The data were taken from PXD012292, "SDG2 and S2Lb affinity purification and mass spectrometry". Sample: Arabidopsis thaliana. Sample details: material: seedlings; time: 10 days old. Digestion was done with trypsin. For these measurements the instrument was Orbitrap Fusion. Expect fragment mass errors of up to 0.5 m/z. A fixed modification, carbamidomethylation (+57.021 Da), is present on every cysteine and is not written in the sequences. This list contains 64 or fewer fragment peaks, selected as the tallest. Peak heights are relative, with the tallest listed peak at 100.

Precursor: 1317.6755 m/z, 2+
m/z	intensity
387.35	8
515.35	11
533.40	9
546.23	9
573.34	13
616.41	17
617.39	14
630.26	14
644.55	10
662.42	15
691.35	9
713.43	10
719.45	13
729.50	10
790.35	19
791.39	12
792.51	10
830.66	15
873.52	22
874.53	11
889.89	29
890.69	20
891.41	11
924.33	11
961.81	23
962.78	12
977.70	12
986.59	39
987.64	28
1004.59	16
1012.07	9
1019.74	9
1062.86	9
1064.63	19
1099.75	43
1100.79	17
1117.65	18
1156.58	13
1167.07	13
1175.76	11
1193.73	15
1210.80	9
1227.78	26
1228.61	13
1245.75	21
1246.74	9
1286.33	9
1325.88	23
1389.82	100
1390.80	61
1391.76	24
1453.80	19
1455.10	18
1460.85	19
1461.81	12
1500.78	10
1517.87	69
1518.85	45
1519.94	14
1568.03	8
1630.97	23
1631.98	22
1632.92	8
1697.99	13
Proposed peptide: GASFAVEGATLLGAPVESM[+15.9949]TLNQQVK (prob. 99%)
Modifications: oxidation on M19 | Theoretical neutral mass: 2633.3371 Da | Mass error: -0.2 ppm | Bonds covered: 15 of 25 | Measured neutral mass: 2633.336 Da | Residues the ladder does not order: G1-V6, P15-V16, N22-K26
Explained peaks:
387.35	8	?
515.35	11	b6-H2O
533.40	9	b6
546.23	9	?
573.34	13	?
616.41	17	y5
617.39	14	?
630.26	14	?
644.55	10	?
662.42	15	b7
691.35	9	a8
713.43	10	?
719.45	13	b8
729.50	10	y6
790.35	19	b9
791.39	12	b9 M+1
792.51	10	?
830.66	15	y7
873.52	22	b10-H2O
874.53	11	b10-H2O M+1
889.89	29	?
890.69	20	?
891.41	11	b10
924.33	11	?
961.81	23	?
962.78	12	?
977.70	12	y8
986.59	39	b11-H2O
987.64	28	b11-H2O M+1
1004.59	16	b11
1012.07	9	?
1019.74	9	?
1062.86	9	?
1064.63	19	y9
1099.75	43	b12-H2O
1100.79	17	b12-H2O M+1
1117.65	18	b12
1156.58	13	?
1167.07	13	?
1175.76	11	?
1193.73	15	y10
1210.80	9	?
1227.78	26	b14-H2O
1228.61	13	b14-H2O M+1
1245.75	21	b14
1246.74	9	b14 M+1
1286.33	9	?
1325.88	23	?
1389.82	100	y12
1390.80	61	y12 M+1
1391.76	24	?
1453.80	19	?
1455.10	18	?
1460.85	19	y13
1461.81	12	y13 M+1
1500.78	10	?
1517.87	69	y14
1518.85	45	y14 M+1
1519.94	14	?
1568.03	8	?
1630.97	23	y15
1631.98	22	y15 M+1
1632.92	8	?
1697.99	13	?